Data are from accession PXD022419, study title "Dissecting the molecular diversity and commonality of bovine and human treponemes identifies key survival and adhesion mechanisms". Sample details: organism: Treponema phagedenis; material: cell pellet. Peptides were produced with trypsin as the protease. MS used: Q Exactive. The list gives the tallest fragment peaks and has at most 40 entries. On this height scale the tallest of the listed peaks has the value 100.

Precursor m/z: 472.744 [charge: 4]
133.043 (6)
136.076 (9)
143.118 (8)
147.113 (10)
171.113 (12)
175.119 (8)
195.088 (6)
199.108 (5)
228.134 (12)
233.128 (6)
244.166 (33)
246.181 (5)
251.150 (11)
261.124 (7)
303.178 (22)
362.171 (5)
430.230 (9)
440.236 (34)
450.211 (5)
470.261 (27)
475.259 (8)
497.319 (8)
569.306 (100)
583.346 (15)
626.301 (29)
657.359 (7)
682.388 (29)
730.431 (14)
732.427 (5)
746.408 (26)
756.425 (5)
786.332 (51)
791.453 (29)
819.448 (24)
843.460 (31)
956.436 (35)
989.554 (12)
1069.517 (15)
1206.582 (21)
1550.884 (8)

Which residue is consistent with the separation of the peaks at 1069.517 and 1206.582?
The difference is 137.065, which corresponds to histidine (H), residue mass 137.059.

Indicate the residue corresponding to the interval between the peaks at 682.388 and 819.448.
The distance between the peaks is 137.060, which fits the residue mass of histidine (H), 137.059.

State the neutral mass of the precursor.
The calculation (m/z − 1.00728) × 4 returns 1886.947 Da.

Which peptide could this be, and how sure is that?
LSRPDIHLGLC(cam)GEHGAR
Confidence: 0.99
Alternative assignments: none

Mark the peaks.
b5 569.306, y7 786.332, y9 956.436, y4 440.236, y6 626.301, b6 682.388, a7 791.453, b7 819.448, y3 303.178, y11 1206.582, y10 1069.517, internal LG 171.113, b9 989.554, internal IH 251.150, y1 175.119, internal LG-CO 143.118, immonium C(cam) 133.043, internal HG 195.088, y8 2+ 450.211

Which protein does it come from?
Pyruvate, phosphate dikinase (FUT82_10535, A0AAE6IU69, Treponema phagedenis), residues 825 to 841; it is shared, with other genes numbering 1.

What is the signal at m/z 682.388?
The ion b6 gives the peak at m/z 682.388; it corresponds to the first 6 residues (LSRPDI), charge 1+.

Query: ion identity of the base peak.
The signal at m/z 569.306 is annotated b5: the first 5 residues (LSRPD), charge 1+.